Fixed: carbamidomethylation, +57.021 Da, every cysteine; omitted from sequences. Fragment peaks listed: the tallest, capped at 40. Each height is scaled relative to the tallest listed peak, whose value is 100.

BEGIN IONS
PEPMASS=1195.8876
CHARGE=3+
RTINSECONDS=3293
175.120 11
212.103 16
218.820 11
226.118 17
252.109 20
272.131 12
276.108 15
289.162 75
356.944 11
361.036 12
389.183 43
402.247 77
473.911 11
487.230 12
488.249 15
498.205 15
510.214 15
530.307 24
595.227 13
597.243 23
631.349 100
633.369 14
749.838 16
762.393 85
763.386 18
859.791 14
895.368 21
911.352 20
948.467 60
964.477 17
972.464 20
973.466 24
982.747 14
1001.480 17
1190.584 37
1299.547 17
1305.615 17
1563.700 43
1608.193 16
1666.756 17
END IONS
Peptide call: (ac)-HNSFSPNSPQFNVSGPGLLEEDNQWMTQINR (90%)
Chemical formula: C155H229N45O52S; Calculated monoisotopic mass: 3584.6379 Da; Matched intensity: 67%; Species: Homo sapiens; Neutral mass: 3584.641 Da
Assignments:
ion	m/z
y1	175.12
internal-PN	212.10
internal-PQ	226.12
y2-NH3	272.13
b2-H2O	276.11
y2	289.16
y3	402.25
internal-PQFN	487.23
b4-H2O	510.21
y4	530.31
b5-H2O	597.24
y5	631.35
b13 2+	749.84
y6	762.39
b8-H2O	895.37
y7	948.47
y16 2+	972.46
y9	1190.58
y10	1305.62
y12	1563.70

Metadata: Taxon: Homo sapiens. The sample was digested using trypsin. Precursors were fragmented using HCD.